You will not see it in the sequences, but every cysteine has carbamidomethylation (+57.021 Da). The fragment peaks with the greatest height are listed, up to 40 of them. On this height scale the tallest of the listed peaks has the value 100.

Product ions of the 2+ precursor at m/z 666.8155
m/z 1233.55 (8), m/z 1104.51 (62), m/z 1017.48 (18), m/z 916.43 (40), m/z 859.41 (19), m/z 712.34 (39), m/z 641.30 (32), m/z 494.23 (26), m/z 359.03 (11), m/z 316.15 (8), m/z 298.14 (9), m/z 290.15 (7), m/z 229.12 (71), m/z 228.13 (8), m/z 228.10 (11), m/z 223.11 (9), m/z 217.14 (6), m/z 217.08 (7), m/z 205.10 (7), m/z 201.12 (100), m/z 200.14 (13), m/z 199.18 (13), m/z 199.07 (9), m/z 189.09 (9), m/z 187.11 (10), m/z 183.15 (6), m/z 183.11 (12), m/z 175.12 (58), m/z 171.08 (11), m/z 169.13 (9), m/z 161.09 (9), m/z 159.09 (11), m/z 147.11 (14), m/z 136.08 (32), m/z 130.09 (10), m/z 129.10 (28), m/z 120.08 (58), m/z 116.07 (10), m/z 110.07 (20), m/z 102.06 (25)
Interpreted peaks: 201.12 -> a2; 229.12 -> b2; 1104.51 -> y10; 120.08 -> imm(F); 175.12 -> y1; 916.43 -> y8; 712.34 -> y6; 641.30 -> y5; 494.23 -> y4; 102.06 -> imm(E); 859.41 -> y7; 1017.48 -> y9; 171.08 -> ST-H2O internal; 298.14 -> b3-H2O; 199.07 -> ES-H2O internal; 161.09 -> ST-CO internal; 189.09 -> ST internal; 1233.55 -> y11; 316.15 -> b3; 217.08 -> ES internal; 290.15 -> y2; 205.10 -> GF internal
Leading candidate: VESTGFAFGFDR, secure, 99%
Elemental formula: C61H85N15O19
Calculated monoisotopic mass: 1331.6146 Da
Bonds covered: 10 of 11
Protein: Histidine--tRNA ligase (hisS, O26346)
Measured neutral mass: 1331.616 Da
Order not fixed by the main ion series: G9-F10

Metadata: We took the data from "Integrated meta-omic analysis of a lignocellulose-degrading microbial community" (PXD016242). The proteins had been digested by trypsin. Which instrument and fragmentation? Q Exactive and HCD.